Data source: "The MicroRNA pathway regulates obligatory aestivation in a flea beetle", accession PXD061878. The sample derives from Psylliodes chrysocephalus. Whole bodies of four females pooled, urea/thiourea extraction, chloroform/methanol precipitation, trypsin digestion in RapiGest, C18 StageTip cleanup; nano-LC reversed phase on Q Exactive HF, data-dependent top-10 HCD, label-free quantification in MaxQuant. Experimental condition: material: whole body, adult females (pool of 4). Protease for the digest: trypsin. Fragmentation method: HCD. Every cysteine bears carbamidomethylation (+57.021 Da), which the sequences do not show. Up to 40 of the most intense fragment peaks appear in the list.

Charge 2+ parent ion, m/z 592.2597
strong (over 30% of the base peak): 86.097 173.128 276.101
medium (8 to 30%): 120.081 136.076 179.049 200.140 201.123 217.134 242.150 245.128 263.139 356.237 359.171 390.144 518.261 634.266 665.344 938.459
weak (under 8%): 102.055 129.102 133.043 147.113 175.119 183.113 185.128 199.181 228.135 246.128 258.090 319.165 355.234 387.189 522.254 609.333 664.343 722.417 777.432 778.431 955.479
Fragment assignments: 179.049 is y1 | 276.101 is y2 | 390.144 is y3 | 634.266 is y5 | 201.123 is b2 | 387.189 is b4 | 258.090 is y2-H2O | 183.113 is b2-H2O | 173.128 is a2 | 217.134 is internal-PF-CO | 245.128 is internal-PF | 359.171 is internal-PFN | 86.097 is L/I immonium | 102.055 is E immonium | 120.081 is F immonium | 133.043 is C(cam) immonium | 136.076 is Y immonium
Ranking:
* SLEGYPFNPC (confidence 0.99)
Modifications: only the fixed ones | Formula: C53H74N12O17S | Precursor error: +2.8 ppm | Cleavages seen: 6 of 9 | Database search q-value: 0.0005 | Protein match: arginine kinase (PSYICH_LOCUS4145, A0A9P0CNS8) | Residues: 130-139 | Species: Psylliodes chrysocephalus | Precursor neutral mass: 1182.505 Da | Cleavage: one end was not made by the enzyme | Stretches of unproven order: S1-L2, E3-G4, P6-F7